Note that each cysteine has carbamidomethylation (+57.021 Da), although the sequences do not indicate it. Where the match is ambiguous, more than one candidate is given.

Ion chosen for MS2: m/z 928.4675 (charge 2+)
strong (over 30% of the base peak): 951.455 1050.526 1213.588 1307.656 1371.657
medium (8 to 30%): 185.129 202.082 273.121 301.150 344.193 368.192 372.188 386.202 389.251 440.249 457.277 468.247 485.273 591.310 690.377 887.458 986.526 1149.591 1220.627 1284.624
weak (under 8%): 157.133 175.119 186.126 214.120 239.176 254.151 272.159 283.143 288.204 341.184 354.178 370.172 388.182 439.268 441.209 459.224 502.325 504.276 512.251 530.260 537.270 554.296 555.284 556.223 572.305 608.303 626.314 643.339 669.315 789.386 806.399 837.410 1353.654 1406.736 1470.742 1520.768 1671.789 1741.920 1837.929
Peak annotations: y1 +R 175.12, y2 +L 288.20, y3 +T 389.25, y4 +D 504.28, y5 +S 591.31, y6 +V 690.38, y7 +M(+15.99) 837.41, y8 +N 951.46, y9 +V 1050.53, y10 +Y 1213.59, y11 +A 1284.62, y12 +S 1371.66, y15 +SNV 1671.79, b2 +IA 185.13, b3 +S 272.16, b4 +N 386.20, b5 +V 485.27, b6 +S 572.31, b7 +A 643.34, b8 +Y 806.40, y9-CH4SO 986.53, y10-CH4SO 1149.59, y11-CH4SO 1220.63, y12-CH4SO 1307.66, y12-H2O 1353.65, y14-CH4SO 1520.77, b3-H2O 254.15, b4-H2O 368.19, b5-NH3 468.25, b6-H2O 554.30, b6-NH3 555.28, b7-NH3 626.31, b8-NH3 789.39, b9-H2O 887.46, a2 157.13, a5 457.28, int NV-CO 186.13, int SN 202.08, int NV 214.12, int ASN 273.12, int SNV 301.15, int ASNV 372.19, int SNVS 388.18
Proposed peptides:
  IASNVSAYVNM(+15.99)VSDTLR (high)
PTMs: oxidation on M11 | Formula: C78H130N22O28S | Explained intensity: 87% | Backbone bonds with an ion: 15 of 16 | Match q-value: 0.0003 | Neutral mass: 1854.920 Da

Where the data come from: The sample was obtained from Arabidopsis thaliana. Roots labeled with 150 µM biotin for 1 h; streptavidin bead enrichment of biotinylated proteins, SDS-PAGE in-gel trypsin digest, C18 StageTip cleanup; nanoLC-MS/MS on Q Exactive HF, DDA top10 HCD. Sample details: strain: Col-0; material: root; treatment: biotin 150 µM, 1 h; extract: streptavidin pull-down of biotinylated proteins. Cleaved with trypsin. MS/MS acquired on Q Exactive HF. Multiply charged fragments may be listed at their singly charged m/z, since the data were charge-deconvoluted.